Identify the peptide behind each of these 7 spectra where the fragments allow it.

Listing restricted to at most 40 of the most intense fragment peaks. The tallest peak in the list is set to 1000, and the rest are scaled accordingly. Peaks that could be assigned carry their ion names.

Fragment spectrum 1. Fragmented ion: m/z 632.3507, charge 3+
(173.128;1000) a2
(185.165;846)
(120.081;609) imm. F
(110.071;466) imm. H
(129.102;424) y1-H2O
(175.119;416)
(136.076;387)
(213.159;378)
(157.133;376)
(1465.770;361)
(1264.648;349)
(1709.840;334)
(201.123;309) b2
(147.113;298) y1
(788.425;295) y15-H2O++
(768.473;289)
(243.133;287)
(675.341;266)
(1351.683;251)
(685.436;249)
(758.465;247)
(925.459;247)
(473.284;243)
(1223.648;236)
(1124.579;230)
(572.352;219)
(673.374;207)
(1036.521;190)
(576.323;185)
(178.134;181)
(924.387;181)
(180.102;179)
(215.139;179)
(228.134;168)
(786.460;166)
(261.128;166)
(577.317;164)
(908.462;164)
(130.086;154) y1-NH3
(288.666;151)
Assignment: TVTAQVVHFVNGPVVEAK
Probability: 35%
Runners-up: other (confidence 65%)

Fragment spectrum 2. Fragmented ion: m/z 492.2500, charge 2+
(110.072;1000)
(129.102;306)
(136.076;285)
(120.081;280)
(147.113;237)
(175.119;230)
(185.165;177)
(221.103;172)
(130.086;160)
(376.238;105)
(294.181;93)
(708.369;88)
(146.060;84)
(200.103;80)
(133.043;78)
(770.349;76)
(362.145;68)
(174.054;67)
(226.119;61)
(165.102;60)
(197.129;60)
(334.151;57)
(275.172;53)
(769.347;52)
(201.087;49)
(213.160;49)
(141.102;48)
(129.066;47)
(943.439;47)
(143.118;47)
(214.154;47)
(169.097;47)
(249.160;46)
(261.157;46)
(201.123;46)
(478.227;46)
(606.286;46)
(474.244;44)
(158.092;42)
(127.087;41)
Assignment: no reliable match

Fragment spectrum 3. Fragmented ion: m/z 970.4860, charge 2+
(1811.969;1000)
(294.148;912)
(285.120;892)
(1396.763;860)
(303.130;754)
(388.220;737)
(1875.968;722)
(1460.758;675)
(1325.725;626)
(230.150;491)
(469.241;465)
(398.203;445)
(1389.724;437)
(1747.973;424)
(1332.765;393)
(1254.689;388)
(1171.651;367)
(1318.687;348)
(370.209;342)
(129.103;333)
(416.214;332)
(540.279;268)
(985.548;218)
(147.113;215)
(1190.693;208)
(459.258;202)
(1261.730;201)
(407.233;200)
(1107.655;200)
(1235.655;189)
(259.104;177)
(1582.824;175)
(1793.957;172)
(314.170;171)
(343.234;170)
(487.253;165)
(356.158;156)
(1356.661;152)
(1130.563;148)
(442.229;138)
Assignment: unidentified

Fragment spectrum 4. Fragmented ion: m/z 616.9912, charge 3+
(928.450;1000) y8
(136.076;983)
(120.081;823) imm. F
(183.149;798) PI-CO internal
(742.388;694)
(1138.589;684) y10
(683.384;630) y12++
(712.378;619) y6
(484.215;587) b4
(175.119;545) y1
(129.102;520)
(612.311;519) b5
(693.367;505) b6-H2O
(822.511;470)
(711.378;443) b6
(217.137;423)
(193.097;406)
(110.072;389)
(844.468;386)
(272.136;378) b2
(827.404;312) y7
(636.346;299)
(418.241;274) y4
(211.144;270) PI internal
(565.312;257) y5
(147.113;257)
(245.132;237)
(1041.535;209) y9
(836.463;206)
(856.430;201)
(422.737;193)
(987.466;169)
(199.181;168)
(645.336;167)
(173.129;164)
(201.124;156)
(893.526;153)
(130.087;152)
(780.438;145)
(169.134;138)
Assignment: RDPDKVPITDFFGSVR
Probability: 90%
Monoisotopic mass: 1847.9530 Da; Share of listed intensity explained: 56%

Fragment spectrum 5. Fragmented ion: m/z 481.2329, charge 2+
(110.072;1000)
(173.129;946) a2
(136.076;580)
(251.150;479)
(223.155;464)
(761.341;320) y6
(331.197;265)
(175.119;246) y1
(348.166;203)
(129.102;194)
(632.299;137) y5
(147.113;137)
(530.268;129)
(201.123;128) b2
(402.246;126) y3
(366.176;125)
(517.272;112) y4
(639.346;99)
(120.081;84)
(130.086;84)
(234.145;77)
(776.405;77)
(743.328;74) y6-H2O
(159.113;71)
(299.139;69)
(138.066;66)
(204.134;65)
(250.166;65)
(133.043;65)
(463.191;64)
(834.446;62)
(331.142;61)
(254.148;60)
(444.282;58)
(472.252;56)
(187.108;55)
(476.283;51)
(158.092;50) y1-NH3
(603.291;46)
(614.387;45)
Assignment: SLEDDNLR
Probability: 90%
Monoisotopic mass: 960.4512 Da; Share of listed intensity explained: 30%; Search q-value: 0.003

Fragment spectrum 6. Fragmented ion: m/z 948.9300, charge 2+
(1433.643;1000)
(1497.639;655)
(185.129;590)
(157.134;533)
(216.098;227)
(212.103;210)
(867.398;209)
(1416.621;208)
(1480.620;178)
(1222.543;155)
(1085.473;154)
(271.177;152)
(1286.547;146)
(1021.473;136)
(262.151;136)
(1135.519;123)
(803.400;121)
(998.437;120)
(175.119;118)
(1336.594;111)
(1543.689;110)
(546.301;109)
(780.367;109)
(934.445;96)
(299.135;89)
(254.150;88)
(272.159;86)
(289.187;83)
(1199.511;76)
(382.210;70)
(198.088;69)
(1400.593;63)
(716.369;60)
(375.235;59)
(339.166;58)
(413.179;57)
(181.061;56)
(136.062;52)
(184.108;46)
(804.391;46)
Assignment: no confident match

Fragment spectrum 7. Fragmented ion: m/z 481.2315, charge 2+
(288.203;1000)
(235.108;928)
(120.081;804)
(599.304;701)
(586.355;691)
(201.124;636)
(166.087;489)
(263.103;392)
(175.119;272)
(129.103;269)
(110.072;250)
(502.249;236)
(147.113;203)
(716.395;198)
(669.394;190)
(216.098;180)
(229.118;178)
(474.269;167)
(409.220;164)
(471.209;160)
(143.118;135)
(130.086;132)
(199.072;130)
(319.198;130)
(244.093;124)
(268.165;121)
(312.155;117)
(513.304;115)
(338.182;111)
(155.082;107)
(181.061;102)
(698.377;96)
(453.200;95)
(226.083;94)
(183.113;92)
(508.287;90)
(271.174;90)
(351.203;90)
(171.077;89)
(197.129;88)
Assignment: no peptide assigned

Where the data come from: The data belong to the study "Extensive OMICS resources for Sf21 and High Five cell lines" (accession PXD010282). The study's record names Spodoptera frugiperda and Trichoplusia ni. Digestion: trypsin. Charge deconvolution was applied to those fragments whose charge was readable.